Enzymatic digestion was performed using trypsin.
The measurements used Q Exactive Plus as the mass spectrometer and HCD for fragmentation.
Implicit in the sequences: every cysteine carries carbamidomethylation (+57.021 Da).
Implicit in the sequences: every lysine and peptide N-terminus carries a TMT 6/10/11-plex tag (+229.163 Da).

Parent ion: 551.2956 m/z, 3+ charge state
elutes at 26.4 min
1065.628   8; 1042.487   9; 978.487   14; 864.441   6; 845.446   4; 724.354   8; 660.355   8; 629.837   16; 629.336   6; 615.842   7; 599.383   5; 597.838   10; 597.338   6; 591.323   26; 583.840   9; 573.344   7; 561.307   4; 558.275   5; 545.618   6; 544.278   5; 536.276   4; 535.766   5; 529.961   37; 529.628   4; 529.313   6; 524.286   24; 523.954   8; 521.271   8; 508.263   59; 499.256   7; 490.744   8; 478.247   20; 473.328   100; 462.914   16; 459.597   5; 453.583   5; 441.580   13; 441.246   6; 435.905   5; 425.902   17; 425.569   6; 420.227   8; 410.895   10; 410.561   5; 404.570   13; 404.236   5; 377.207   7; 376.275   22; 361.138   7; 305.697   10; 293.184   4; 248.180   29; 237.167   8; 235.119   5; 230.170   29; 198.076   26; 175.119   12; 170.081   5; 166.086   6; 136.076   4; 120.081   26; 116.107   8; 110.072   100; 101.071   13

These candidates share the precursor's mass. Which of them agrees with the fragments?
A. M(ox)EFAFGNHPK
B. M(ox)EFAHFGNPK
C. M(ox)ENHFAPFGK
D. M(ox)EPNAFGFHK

M(ox)EFAFGNHPK, candidate A. Matching the b and y ions to the spectrum gives 7 for A, 5 for B, 2 for C and 2 for D.

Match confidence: very high
Peak annotations:
110.072	imm(H)
473.328	y2
529.961	precursor-CH4SO+++
230.170	intact tag
120.081	imm(F)
376.275	y1
978.487	b7-CH4SO
305.697	y3++
1042.487	b7
660.355	b4-CH4SO
724.354	b4
237.167	y2++
377.207	b1
629.336	y9-H2O++
545.618	precursor-NH3+++
864.441	b6-CH4SO